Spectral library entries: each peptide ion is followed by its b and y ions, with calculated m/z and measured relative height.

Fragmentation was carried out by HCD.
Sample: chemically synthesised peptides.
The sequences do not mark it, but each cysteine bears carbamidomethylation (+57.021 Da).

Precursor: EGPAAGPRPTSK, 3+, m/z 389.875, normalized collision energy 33
147.11;0.25 y1,
234.14;0.10 y2,
343.20;0.18 y6(2+),
371.71;1.00 y7(2+),
407.23;0.98 y8(2+),
432.25;0.10 y4,
442.75;0.83 y9(2+),
491.28;0.19 y10(2+),
519.79;0.03 y11(2+),
742.42;0.28 y7,
813.46;0.22 y8,
884.49;0.14 y9

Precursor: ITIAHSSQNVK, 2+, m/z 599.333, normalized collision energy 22
147.11;0.15 y1,
215.14;0.11 b2,
399.26;0.13 b4,
400.21;0.16 y7(2+),
492.27;1.00 y9(2+),
536.32;0.13 b5,
542.79;0.54 y10(2+),
623.35;0.10 b6,
662.35;0.49 y6,
799.41;0.49 y7,
838.44;0.15 b8,
870.44;0.80 y8,
952.48;0.11 b9,
983.53;0.30 y9

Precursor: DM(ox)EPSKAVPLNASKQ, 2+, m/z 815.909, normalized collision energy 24
147.08;0.14 y1,
263.07;0.09 b2,
275.17;0.21 y2,
362.20;0.14 y3,
392.11;0.15 b3,
433.24;0.11 y4,
547.28;0.05 y5,
599.79;0.06 b11(2+),
620.36;0.34 y12(2+),
635.31;0.13 b12(2+),
678.83;0.13 b13(2+),
684.88;0.11 y13(2+),
742.87;0.14 b14(2+),
757.42;0.91 y7,
758.40;0.70 y14(2+),
775.33;0.11 b7,
856.49;0.09 y8,
874.40;1.00 b8,
927.53;0.12 y9,
1084.53;0.09 b10,
1239.71;0.11 y12,
1269.61;0.11 b12,
1356.65;0.12 b13